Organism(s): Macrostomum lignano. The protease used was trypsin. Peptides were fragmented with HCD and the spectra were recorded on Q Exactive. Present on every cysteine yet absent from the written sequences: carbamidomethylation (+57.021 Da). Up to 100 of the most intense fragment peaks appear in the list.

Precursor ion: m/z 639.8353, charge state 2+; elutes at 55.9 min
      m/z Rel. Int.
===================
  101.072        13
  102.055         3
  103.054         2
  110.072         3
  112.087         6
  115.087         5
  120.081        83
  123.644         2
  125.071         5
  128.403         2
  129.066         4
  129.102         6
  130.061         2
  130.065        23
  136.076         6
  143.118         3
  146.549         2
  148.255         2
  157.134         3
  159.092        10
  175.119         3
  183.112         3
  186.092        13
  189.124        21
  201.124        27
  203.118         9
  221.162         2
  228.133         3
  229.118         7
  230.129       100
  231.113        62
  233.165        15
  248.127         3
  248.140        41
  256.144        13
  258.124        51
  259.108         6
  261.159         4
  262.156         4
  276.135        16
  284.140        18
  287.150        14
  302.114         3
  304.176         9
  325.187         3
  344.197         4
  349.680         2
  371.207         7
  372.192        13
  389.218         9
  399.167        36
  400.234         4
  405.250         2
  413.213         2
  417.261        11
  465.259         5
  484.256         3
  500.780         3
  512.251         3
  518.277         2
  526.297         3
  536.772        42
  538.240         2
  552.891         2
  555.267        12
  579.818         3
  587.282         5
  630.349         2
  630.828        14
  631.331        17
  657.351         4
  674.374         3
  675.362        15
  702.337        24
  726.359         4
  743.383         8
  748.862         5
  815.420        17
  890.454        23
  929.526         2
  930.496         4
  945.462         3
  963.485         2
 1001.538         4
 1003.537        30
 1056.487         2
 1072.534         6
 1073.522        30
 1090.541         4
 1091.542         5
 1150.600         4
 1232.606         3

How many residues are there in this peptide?
Length: 10 residues.

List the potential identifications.
QFLFRPWDIG
Posterior probability: 99%

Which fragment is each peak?
189.12,y2
587.28,y5
743.38,y6
372.19,y6++
890.45,y7
1003.54,y8
1150.60,y9
276.14,b2
389.22,b3
1090.54,b8
726.36,y6-NH3
258.12,b2-H2O
259.11,b2-NH3
371.21,b3-H2O
518.28,b4-H2O
674.37,b5-H2O
675.36,b5-NH3
1072.53,b8-H2O
1073.52,b8-NH3
536.77,b8-H2O++
101.07,a1
248.14,a2
630.83,prec-H2O++
631.33,prec-NH3++
201.12,int. DI-CO
229.12,int. DI
233.17,int. FL-CO
256.14,int. PW-CO
261.16,int. FL
284.14,int. PW
302.11,int. WD
304.18,int. FR
399.17,int. PWD
417.26,int. LFR
512.25,int. PWDI
555.27,int. RPWD
112.09,R-NH3 immonium
120.08,F immonium
159.09,W immonium

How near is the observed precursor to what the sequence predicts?
m/z (calc) = 639.8351; error = +0.3 ppm.

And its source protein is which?
E1 ubiquitin-activating enzyme (A0A1I8ICF6), residues 629 to 638 (other genes whose proteins hold it: 7).

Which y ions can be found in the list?
y2, y5, y6, y7, y8 and y9.